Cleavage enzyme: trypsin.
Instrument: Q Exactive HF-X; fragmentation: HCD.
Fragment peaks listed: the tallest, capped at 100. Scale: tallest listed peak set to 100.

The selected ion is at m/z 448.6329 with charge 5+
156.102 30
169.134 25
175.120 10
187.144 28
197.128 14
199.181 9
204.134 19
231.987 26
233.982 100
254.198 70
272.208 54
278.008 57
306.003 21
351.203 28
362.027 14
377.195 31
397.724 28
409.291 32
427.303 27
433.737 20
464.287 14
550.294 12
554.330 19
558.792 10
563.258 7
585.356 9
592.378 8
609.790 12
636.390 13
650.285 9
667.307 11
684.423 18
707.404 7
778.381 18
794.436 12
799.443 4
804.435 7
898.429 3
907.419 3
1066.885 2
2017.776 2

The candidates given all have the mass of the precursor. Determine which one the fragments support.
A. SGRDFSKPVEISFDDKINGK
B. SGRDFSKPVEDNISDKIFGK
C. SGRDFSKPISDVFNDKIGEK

Answer: B
Matched b and y ions per candidate: 4 for A, 11 for B and 3 for C.

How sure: 0.99
Assigned peaks: {"204.134": "y2", "351.203": "y3", "397.724": "y7(2+)", "464.287": "y4", "563.258": "b5", "592.378": "y5", "609.790": "b11(2+)", "650.285": "b6", "707.404": "y6", "778.381": "b7", "794.436": "y7"}